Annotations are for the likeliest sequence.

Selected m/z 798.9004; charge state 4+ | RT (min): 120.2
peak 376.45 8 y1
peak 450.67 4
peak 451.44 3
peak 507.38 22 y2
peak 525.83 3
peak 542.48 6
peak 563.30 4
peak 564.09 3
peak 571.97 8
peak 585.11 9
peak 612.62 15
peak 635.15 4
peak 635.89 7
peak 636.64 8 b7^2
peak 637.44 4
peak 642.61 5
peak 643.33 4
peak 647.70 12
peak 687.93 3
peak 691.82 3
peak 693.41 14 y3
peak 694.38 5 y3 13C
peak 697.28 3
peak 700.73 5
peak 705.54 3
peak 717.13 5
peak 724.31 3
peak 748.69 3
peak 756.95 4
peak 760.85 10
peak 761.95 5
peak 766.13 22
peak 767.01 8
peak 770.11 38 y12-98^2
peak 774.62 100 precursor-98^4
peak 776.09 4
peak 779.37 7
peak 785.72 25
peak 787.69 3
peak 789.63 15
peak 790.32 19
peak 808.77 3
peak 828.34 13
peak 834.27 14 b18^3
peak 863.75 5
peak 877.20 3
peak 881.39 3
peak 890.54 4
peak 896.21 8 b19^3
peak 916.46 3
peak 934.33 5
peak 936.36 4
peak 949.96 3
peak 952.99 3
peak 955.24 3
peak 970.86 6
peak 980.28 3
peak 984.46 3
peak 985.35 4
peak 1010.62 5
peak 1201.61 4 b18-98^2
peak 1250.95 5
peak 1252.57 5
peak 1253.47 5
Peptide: (tmt)-K(tmt)IAELEEERSQGSTSNS(ph)DWMK(tmt)
Confidence: long shot
Next best: (tmt)-K(tmt)IAELEEERSQGSTS(ph)NSDWMK(tmt), long shot; (tmt)-K(tmt)IAELEEERSQGS(ph)TSNSDWMK(tmt), long shot; (tmt)-K(tmt)IAELEEERS(ph)QGSTSNSDWMK(tmt), long shot
Too few site-determining ions to place the modification firmly.
Observed mass: 3191.572 Da

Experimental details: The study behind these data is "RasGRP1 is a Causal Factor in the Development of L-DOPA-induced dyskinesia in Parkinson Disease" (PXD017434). Sample origin: Mus musculus. Sample conditions: material: striatum; treatment: L-DOPA; extract: phosphopeptide enrichment (Fe-NTA). Proteins were subjected to digestion with trypsin. Instrument = Orbitrap Fusion; fragmentation = CID. MS2 resolution: low (0.5 m/z tolerance).